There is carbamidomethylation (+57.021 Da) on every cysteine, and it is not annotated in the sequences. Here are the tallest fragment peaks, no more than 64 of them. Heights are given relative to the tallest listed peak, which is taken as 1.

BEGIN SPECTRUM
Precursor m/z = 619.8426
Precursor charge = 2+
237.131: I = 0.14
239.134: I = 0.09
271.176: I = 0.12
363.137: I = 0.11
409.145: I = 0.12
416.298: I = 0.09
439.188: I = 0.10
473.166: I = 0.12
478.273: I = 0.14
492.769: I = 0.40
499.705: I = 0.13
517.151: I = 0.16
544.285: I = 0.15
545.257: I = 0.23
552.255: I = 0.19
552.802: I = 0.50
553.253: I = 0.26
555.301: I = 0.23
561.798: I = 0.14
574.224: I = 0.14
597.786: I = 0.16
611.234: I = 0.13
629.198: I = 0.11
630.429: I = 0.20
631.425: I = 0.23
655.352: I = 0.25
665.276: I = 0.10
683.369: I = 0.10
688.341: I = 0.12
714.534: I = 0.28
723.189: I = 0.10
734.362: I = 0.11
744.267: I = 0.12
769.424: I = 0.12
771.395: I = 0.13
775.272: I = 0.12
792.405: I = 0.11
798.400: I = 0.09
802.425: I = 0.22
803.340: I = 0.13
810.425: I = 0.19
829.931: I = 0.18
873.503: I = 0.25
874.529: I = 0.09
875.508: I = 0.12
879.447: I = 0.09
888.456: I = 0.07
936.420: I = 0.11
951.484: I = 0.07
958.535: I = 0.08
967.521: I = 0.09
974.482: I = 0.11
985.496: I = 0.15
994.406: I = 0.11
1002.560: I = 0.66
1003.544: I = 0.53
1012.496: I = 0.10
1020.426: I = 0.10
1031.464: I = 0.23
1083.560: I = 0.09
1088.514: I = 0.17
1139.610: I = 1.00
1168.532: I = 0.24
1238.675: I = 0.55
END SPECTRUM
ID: VHENEITKLR (prob. 99%)
PTMs: none
Formula: C53H91N17O17
Calculated mass: 1237.6779 Da
Mass error: -5.8 ppm
Matched intensity: 30%
Bond coverage: 6 of 9
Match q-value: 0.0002
Protein: Decorin (Dcn, P28654)
Residues: 152-161
Observed mass: 1237.671 Da
Residues the ladder does not order: N4-E5, I6-T7, L9-R10
Matched peaks: 416.30 [y3 +KLR] | 630.43 [y5 +IT] | 873.50 [y7 +NE] | 1002.56 [y8 +E] | 1139.61 [y9 +H] | 237.13 [b2 +VH] | 951.48 [b8] | 271.18 [y2-17] | 492.77 [y8-18(2+)] | 561.80 [y9-17(2+)] | 1238.68 [prec]

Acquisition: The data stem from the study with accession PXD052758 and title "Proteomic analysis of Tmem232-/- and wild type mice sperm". Species sampled: Mus musculus. The sample: material: sperm from caudal epididymis; time: 8 weeks old; multiplexed genotypes: Tmem232 knockout and wild type. The protease here was trypsin. Instrument | timsTOF Pro. The software merged each recognised isotope cluster into one peak at charge 1.